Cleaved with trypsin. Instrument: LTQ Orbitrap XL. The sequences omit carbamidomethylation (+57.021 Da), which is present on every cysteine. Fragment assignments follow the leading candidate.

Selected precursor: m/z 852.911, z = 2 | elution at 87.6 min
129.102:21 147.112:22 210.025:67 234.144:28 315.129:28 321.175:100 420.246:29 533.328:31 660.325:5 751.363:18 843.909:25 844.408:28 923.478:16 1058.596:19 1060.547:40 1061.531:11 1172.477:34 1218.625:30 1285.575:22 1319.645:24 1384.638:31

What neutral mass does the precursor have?
1703.807 Da, the result of (m/z minus 1.00728) times 2.

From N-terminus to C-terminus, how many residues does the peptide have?
16 residues long.

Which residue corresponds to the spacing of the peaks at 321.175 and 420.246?
The residue matching the gap of 99.071 is valine (V), residue mass 99.068.

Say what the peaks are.
147.112 y1
234.144 y2
321.175 y3
420.246 y4
533.328 y5
923.478 y8
1060.547 y9
1218.625 y11
1319.645 y12
660.325 y12²⁺
315.129 b3
1172.477 b11
1285.575 b12
1384.638 b13
129.102 y1-H2O
751.363 y14-NH3²⁺
843.909 precursor-H2O²⁺
844.408 precursor-NH3²⁺

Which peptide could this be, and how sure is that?
ADQATSAHQFDIVSSK, 99%

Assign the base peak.
The ion observed at m/z 321.175 is y3. It represents the last 3 residues (SSK), charge 1+.

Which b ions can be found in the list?
b3, b11, b12 and b13.

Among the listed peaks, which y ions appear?
y1, y2, y3, y4, y5, y8, y9, y11 and y12.